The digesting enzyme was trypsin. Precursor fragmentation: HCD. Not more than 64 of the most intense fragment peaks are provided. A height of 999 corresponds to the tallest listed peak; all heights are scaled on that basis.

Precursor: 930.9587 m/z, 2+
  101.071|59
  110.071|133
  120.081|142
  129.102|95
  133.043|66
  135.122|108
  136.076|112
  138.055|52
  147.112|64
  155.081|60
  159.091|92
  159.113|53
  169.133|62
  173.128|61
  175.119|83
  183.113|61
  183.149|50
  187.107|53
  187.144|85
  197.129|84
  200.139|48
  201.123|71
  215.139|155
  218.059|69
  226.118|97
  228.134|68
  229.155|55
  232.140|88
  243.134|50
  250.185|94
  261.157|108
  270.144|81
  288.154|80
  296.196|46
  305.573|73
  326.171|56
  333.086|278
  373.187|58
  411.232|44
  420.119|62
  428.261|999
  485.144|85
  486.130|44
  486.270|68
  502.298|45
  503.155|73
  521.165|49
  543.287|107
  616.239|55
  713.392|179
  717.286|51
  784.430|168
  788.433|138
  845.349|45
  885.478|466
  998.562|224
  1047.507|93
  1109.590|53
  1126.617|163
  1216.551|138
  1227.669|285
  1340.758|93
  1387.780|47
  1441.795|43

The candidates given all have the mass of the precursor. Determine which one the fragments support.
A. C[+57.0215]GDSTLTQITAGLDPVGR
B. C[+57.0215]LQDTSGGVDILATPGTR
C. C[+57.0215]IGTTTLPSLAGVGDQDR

A
Matched b and y ions: 16 for A, 1 for B and 1 for C.

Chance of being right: 0.99
Assigned peaks:
428.26,y(4)
885.48,y(9)
1227.67,y(12)
333.09,b(3)
998.56,y(10)
713.39,y(7)
784.43,y(8)
1126.62,y(11)
215.14,TL internal
543.29,y(5)
1340.76,y(13)
232.14,y(2)
187.14,TL-CO internal
197.13,PV internal
175.12,y(1)
503.16,b(5)-H2O
218.06,b(2)
133.04,a(1)
420.12,b(4)
169.13,PV-CO internal
101.07,immonium Q
326.17,LDP internal
616.24,b(6)-H2O
1109.59,y(11)-NH3
717.29,b(7)-H2O
521.17,b(5)
845.35,b(8)-H2O
411.23,y(4)-NH3
1441.80,y(14)